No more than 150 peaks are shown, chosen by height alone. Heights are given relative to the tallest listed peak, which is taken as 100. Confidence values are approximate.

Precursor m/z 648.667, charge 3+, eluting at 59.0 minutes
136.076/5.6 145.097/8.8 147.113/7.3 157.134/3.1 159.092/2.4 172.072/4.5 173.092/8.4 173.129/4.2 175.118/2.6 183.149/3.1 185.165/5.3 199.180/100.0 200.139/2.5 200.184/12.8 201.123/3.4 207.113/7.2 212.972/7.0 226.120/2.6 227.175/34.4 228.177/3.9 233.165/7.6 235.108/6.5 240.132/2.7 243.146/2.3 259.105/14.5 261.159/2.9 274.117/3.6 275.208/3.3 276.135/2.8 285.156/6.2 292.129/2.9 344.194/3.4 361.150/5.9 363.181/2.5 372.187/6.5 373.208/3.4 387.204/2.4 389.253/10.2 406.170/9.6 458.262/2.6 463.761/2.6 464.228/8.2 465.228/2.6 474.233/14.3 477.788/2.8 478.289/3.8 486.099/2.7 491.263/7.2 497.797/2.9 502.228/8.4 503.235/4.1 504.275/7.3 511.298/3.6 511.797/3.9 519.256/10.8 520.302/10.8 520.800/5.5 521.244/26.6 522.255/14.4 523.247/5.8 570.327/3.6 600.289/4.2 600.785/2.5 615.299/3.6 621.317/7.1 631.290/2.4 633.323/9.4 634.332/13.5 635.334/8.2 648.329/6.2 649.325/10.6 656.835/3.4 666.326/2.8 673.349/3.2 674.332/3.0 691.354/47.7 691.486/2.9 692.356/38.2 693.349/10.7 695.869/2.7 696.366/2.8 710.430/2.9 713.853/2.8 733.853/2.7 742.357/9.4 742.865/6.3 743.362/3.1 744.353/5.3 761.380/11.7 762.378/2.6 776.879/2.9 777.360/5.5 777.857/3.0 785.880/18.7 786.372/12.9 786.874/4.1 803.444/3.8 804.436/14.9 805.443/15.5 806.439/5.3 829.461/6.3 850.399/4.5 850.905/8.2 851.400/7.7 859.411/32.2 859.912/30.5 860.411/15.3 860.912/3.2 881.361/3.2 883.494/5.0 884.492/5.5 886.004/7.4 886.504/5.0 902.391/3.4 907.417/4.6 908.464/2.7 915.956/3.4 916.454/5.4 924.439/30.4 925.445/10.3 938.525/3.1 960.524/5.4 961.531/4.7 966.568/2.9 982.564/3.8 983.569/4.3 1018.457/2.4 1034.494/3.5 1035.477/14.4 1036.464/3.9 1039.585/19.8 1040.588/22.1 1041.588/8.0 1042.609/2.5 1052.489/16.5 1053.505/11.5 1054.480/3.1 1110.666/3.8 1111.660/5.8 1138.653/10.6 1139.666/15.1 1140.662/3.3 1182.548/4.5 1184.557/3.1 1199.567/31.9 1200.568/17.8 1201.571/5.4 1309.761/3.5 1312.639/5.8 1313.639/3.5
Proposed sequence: IIFSGNLFQYQEDNKK, probability 99%
Modifications: none; Chemical formula: C89H134N22O27; Theoretical neutral mass: 1942.9789 Da; Intensity explained: 49%; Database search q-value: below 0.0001; Protein: Protein Niban 2 (NIBAN2, A0AAA9RW37); Position in protein: 209-224; Taxon: Bos taurus; Measured neutral mass: 1942.979 Da; Residues the ladder does not order: none
Identified fragments:
| m/z | ion |
|---|---|
| 136.08 | immonium Y |
| 147.11 | y1 |
| 172.07 | internal GN |
| 199.18 | a2 |
| 200.18 | a2 isotope |
| 207.11 | internal FS-CO |
| 227.18 | b2 |
| 228.18 | b2 isotope |
| 233.17 | internal IF-CO |
| 235.11 | internal FS |
| 243.15 | internal NK |
| 259.11 | internal SGN |
| 261.16 | internal IF |
| 275.21 | y2 |
| 276.14 | internal FQ |
| 285.16 | internal GNL |
| 292.13 | internal QY |
| 372.19 | y6-H2O^2 |
| 389.25 | y3 |
| 406.17 | internal FSGN |
| 504.28 | y4 |
| 600.29 | y9^2 |
| 600.79 | y9^2 isotope |
| 633.32 | y5 |
| 656.84 | y10^2 |
| 713.85 | y11^2 |
| 733.85 | y12-NH3^2 |
| 742.36 | y12^2 |
| 742.87 | y12^2 isotope |
| 743.36 | y12^2 2nd isotope |
| 744.35 | y6-NH3 |
| 761.38 | y6 |
| 762.38 | y6 isotope |
| 776.88 | y13-H2O^2 |
| 777.36 | y13-NH3^2 |
| 777.86 | y13-NH3^2 isotope |
| 785.88 | y13^2 |
| 850.40 | y14-H2O^2 |
| 850.91 | y14-NH3^2 |
| 851.40 | y14-NH3^2 isotope |
| 859.41 | y14^2 |
| 859.91 | y14^2 isotope |
| 860.41 | y14^2 2nd isotope |
| 860.91 | y14^2 3rd isotope |
| 907.42 | y7-NH3 |
| 915.96 | y15^2 |
| 916.45 | y15^2 isotope |
| 924.44 | y7 |
| 925.45 | y7 isotope |
| 1034.49 | y8-H2O |
| 1035.48 | y8-NH3 |
| 1052.49 | y8 |
| 1182.55 | y9-NH3 |
| 1199.57 | y9 |
| 1200.57 | y9 isotope |
| 1201.57 | y9 2nd isotope |
| 1312.64 | y10 |
| 1313.64 | y10 isotope |
Likely also present: TALGRPISSVGVLGLGTMGR (3+, m/z 648.03): b2 173.09, y1 175.12, y3 363.18, y4 464.23, y6 634.33, y7 691.35, y8 804.44, b9 883.49, y10 960.52, b10 982.56, b11 1039.59, b12 1138.65

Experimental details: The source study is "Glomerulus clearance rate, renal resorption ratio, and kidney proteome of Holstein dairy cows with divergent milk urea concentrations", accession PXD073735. The sample was sourced from Bos taurus. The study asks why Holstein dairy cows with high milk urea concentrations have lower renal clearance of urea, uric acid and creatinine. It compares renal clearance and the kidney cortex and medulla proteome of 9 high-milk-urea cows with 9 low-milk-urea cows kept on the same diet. Sample details: strain: German Holstein; material: kidney cortex and medulla; medium: total mixed ration, 15% crude protein. The digestion used trypsin. The peptides were measured on Q Exactive HF.